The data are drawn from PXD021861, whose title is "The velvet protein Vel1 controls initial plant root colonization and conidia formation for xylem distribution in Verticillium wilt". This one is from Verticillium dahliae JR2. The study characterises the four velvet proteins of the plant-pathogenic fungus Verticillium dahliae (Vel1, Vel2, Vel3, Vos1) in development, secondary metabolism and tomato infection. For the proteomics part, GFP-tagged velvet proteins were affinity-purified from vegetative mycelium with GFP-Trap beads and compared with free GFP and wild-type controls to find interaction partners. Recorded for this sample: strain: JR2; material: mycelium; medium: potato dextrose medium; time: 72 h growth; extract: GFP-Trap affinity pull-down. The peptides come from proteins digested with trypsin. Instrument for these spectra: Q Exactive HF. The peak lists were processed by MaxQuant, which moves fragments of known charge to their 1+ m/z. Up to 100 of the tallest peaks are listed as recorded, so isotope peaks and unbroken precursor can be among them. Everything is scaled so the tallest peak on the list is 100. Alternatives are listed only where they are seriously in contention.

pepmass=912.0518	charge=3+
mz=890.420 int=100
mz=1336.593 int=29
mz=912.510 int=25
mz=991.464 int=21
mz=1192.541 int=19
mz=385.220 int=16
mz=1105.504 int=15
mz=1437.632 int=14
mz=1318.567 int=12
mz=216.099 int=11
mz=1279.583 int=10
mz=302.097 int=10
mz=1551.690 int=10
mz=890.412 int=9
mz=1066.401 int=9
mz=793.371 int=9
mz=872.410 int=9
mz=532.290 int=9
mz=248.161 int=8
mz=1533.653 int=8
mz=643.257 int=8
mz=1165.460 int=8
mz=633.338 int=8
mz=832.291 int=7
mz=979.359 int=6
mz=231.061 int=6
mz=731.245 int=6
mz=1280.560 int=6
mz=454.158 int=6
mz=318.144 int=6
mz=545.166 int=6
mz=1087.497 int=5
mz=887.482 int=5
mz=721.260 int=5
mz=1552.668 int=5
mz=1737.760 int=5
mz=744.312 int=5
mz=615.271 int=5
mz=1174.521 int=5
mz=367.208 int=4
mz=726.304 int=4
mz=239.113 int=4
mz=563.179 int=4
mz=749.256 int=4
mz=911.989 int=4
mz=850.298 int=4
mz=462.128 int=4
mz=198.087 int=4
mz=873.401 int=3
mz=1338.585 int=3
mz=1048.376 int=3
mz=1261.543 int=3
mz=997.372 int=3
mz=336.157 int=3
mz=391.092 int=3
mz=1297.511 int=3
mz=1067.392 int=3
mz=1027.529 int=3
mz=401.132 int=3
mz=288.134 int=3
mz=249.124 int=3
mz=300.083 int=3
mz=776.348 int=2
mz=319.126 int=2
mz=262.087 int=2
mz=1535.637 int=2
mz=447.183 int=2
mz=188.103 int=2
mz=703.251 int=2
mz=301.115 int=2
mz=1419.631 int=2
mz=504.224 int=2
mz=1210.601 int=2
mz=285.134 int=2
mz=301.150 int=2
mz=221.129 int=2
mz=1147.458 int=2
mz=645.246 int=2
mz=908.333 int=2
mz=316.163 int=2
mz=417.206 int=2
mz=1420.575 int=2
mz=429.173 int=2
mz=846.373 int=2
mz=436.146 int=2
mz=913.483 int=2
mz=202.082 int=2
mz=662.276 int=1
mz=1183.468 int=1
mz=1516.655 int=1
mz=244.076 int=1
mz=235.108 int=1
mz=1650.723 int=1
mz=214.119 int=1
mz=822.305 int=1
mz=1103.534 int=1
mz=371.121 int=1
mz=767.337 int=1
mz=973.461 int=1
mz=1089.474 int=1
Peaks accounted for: {"188.103": "internal NT-28", "198.087": "internal NT-18", "202.082": "internal SN", "214.119": "internal VN", "216.099": "internal NT", "221.129": "internal TF-28", "231.061": "internal N(deam)D", "235.108": "internal FS", "239.113": "internal HT", "244.076": "internal C(cam)T-18", "248.161": "y2", "249.124": "internal TF", "262.087": "internal C(cam)T", "285.134": "internal FH", "288.134": "internal TW", "301.150": "internal SVN", "302.097": "b3", "318.144": "internal TFS-18", "336.157": "internal TFS", "367.208": "y3-18", "385.220": "y3", "391.092": "internal N(deam)DC(cam)", "462.128": "b4", "532.290": "y4", "545.166": "b5-18", "563.179": "b5", "633.338": "y5", "721.260": "a6", "731.245": "b6-18", "744.312": "internal PC(cam)TFHT", "749.256": "b6", "767.337": "y14-18^2+", "776.348": "y14^2+", "793.371": "y6", "822.305": "a7", "832.291": "b7-18", "850.298": "b7", "872.410": "y7-18", "873.401": "y7-17", "890.420": "y7", "973.461": "y8-18", "979.359": "b8-18", "991.464": "y8", "997.372": "b8", "1066.401": "b9-18", "1087.497": "y9-18", "1105.504": "y9", "1165.460": "b10-18", "1174.521": "y10-18", "1183.468": "b10", "1192.541": "y10", "1261.543": "y11-18", "1279.583": "y11", "1297.511": "b11", "1318.567": "y12-18", "1336.593": "y12", "1419.631": "y13-18", "1437.632": "y13", "1533.653": "y14-18", "1551.690": "y14", "1650.723": "y15", "1737.760": "y16"}
Sequence: AN(deam)DC(cam)TWTFSVNTGSSNTPC(cam)TFHTK, 0.95
Mods: deamidation on N2, carbamidomethylation on C4 and carbamidomethylation on C19
Molecular formula: C115H168N32O42S2
Calculated monoisotopic mass: 2733.1435 Da
Bond coverage: 20 of 23
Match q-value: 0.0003
Organism: Verticillium dahliae
Neutral mass: 2733.134 Da
Stretches of unproven order: A1-D3, T23-K24